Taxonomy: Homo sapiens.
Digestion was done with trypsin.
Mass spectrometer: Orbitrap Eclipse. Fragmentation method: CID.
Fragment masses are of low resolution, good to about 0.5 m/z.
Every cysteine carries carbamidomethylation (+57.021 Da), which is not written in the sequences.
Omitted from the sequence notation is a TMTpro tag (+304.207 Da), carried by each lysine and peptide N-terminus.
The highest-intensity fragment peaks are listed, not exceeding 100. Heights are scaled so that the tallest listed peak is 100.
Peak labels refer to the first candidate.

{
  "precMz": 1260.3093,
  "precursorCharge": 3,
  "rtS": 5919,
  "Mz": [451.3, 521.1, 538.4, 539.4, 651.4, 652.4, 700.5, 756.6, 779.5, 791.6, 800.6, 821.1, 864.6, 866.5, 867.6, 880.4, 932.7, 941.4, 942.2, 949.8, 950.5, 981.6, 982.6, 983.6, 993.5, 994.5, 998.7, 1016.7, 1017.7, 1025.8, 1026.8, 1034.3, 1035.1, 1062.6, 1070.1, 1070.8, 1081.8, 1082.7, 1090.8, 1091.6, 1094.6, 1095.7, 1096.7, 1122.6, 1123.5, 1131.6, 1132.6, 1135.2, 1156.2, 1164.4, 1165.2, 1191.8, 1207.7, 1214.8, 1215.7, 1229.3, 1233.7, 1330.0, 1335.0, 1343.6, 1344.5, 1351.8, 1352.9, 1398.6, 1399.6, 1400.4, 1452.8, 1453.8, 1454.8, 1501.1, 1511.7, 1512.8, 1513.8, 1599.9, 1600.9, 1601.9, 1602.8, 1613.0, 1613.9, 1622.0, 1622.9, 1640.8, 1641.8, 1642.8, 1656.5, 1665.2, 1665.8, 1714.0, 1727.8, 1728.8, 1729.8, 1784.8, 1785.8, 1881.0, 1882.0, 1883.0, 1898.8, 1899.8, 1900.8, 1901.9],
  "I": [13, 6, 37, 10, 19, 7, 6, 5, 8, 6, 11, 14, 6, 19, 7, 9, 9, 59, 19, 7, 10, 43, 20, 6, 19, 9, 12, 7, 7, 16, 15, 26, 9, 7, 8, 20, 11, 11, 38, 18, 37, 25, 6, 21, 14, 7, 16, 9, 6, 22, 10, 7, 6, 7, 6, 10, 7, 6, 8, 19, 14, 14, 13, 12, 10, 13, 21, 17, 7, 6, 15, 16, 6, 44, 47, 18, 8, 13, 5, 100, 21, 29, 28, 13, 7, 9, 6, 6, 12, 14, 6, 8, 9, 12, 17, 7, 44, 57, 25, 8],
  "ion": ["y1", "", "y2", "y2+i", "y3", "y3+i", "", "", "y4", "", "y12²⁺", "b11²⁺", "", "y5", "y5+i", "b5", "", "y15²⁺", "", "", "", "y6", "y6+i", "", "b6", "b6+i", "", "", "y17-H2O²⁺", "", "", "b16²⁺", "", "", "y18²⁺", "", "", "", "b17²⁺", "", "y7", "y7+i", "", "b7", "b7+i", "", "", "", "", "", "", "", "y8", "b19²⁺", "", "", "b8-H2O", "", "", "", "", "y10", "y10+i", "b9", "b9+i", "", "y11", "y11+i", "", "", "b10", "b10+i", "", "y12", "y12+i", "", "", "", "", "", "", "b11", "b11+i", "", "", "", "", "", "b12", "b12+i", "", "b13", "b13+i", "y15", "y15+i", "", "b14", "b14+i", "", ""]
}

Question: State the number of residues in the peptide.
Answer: A total of 29 residues.

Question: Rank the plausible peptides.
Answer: TTDEELEEM[+15.9949]LESGNPAIFTSGIIDSQISK 99%

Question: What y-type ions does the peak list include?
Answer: y1, y2, y3, y4, y5, y6, y7, y8, y10, y11, y12, y15 and y18.

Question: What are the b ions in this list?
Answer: b5, b6, b7, b9, b10, b11, b12, b13, b14, b16, b17 and b19.

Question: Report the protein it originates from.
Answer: Syntaxin-3 (STX3, Q13277), residues 160 to 188.

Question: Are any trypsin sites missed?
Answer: No.